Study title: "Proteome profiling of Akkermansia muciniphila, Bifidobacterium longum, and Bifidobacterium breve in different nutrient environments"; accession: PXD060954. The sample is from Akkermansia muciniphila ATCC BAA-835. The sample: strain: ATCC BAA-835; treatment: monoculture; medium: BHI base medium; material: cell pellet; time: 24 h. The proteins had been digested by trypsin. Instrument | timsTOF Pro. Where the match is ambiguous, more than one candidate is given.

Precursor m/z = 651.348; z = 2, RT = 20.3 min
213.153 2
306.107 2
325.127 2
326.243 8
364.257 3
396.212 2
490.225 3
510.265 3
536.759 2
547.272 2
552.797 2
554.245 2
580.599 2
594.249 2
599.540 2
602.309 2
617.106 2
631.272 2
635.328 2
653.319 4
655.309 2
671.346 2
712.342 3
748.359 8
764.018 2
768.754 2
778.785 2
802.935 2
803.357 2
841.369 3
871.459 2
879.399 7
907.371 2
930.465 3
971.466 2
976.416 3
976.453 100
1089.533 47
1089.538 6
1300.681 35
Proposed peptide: LVIPMNEGPFGK (0.90)
Formula: C60H96N14O16S | Calculated monoisotopic mass: 1300.6849 Da | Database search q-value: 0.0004 | From protein: exo-alpha-sialidase (Amuc_0625, B2UPI5) | Position in protein: 216-227 | Protein's organism: Akkermansia muciniphila | Measured neutral mass: 1300.681 Da
Peak annotations: 976.453 y(9), 326.243 b(3), 748.359 y(7), 879.399 y(8), 1089.538 y(10), 536.759 y(10)-NH3(2+)